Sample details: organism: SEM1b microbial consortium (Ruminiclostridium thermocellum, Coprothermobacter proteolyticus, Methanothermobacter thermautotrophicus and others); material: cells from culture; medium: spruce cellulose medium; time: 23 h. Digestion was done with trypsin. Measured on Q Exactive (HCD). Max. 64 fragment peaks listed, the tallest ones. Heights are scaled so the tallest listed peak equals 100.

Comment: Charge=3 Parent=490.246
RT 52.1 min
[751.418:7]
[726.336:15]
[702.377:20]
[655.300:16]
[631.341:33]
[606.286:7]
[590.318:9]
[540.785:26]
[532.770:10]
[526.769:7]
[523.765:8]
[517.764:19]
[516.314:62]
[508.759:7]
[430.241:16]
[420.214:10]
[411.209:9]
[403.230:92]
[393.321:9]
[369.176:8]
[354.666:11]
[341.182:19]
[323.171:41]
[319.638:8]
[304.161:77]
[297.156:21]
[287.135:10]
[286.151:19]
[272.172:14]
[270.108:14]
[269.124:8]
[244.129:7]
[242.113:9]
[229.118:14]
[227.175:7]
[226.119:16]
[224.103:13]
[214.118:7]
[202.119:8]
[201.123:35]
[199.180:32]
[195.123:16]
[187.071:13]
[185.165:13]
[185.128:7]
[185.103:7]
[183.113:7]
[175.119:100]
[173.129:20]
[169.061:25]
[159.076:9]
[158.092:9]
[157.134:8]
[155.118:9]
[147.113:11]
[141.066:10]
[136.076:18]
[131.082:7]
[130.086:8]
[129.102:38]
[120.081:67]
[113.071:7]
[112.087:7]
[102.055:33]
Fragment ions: [(175.119, "y1 +R"), (304.161, "y2 +E"), (403.230, "y3 +V"), (202.119, "y3^2+"), (516.314, "y4 +L"), (655.300, "y5 +D[Cation:Al]"), (726.336, "y6 +A"), (420.214, "y7^2+ +I"), (187.071, "b2 +EG"), (158.092, "y1-NH3"), (286.151, "y2-H2O"), (287.135, "y2-NH3"), (319.638, "y5-NH3^2+"), (354.666, "y6-H2O^2+"), (411.209, "y7-H2O^2+"), (532.770, "y10-H2O^2+"), (169.061, "b2-H2O"), (270.108, "b3-H2O"), (369.176, "b4-H2O"), (102.055, "a1"), (159.076, "a2"), (157.134, "internal IA-CO"), (173.129, "internal TV-CO"), (183.113, "internal TV-H2O"), (185.128, "internal IA"), (201.123, "internal TV"), (226.119, "internal VGS-H2O"), (229.118, "internal VE"), (244.129, "internal VGS"), (112.087, "immonium R-NH3")]
Candidate peptides:
1. EGTVGSVIADLVER plus an aluminium ion in place of three protons (+23.958 Da), site not determined | 90%
Protein: Methyl-coenzyme M reductase I subunit beta (mcrB, O27236)